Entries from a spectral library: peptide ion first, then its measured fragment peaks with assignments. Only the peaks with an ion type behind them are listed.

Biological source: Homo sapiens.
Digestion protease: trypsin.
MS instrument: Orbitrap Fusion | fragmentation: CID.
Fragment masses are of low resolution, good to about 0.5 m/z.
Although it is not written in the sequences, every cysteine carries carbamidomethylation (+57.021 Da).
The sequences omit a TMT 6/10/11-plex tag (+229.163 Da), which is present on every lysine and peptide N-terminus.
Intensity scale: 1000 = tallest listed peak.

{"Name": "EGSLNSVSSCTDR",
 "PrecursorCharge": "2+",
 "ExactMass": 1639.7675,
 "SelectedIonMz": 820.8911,
 "x": [331.4, 359.2, 416.2, 485.4, 503.2, 551.2, 588.4, 616.3, 638.3, 702.4, 708.3, 725.3, 730.5, 812.0, 916.5, 1003.3, 1282.4, 1283.5, 1448.6, 1466.7, 1467.7],
 "ab": [70, 112, 51, 52, 133, 49, 60, 108, 72, 47, 63, 174, 213, 1000, 331, 178, 283, 112, 50, 532, 85],
 "ann": ["a1", "b1", "b2", "b3-H2O", "b3", "y4", "a4", "b4", "y5", "a5", "y6-NH3", "y6", "b5", "precursor-H2O^2", "b7", "b8", "y12", "y12 iso1", "b12-H2O", "b12", "b12 iso1"]}
Confidence: very high

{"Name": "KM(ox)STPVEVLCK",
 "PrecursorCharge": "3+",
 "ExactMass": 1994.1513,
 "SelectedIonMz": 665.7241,
 "x": [462.0, 536.5, 559.9, 624.6, 649.5, 674.2, 748.4, 749.6],
 "ab": [342, 970, 344, 1000, 896, 602, 405, 104],
 "ann": ["b4^2", "y2", "b6^2", "b7^2", "y3", "b8^2", "y4", "y4 iso1"]}
Confidence: very high

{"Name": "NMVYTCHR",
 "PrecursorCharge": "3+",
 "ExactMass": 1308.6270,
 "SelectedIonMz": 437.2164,
 "x": [136.1, 175.1, 278.3, 287.2, 312.2, 344.3, 368.9, 431.4, 472.2, 473.3, 475.3, 476.3, 483.8, 568.4, 573.3, 574.3, 575.5, 736.2],
 "ab": [63, 54, 88, 137, 61, 171, 291, 1000, 175, 68, 399, 126, 156, 63, 318, 461, 122, 335],
 "ann": ["Y immonium", "y1", "y4-H2O^2", "y4^2", "y2", "b1", "y5^2", "precursor-H2O^3", "y3", "y3 iso1", "b2", "b2 iso1", "y7^2", "b7^2", "y4", "b3", "b3 iso1", "y5"]}
Confidence: very high